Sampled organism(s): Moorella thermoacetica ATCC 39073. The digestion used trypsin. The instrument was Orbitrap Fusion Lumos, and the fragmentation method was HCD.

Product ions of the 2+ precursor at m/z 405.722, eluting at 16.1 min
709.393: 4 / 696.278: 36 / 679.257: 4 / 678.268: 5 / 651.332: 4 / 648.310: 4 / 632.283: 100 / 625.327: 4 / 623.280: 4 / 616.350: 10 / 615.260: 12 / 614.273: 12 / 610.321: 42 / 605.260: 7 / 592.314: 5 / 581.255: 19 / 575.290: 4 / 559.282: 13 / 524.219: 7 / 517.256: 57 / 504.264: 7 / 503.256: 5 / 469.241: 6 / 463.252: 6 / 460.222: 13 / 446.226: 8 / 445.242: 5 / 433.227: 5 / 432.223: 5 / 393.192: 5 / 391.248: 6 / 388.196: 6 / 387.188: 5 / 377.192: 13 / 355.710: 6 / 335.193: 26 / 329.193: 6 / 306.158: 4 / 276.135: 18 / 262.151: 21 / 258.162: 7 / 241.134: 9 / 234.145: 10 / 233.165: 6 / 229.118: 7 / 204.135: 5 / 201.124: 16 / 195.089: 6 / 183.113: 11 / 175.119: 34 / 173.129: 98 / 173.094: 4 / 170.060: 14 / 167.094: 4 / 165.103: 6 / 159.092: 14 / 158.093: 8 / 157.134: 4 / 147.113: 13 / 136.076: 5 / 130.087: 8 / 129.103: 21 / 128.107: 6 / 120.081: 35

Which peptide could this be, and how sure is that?
#1 TVFQTSK (confidence 99%)

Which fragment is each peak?
imm. F (120.081), y1-H2O (129.103), y1-NH3 (130.087), y1 (147.113), a2 (173.129), b2-H2O (183.113), b2 (201.124), y2 (234.145), y3 (335.193), y4-H2O (445.242), y4-NH3 (446.226), y4 (463.252), y5-H2O (592.314), y5 (610.321), y6 (709.393)

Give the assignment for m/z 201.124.
That's b2 at m/z 201.124, in other words the first 2 residues (TV), charge 1+.

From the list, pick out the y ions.
y1, y2, y3, y4, y5 and y6.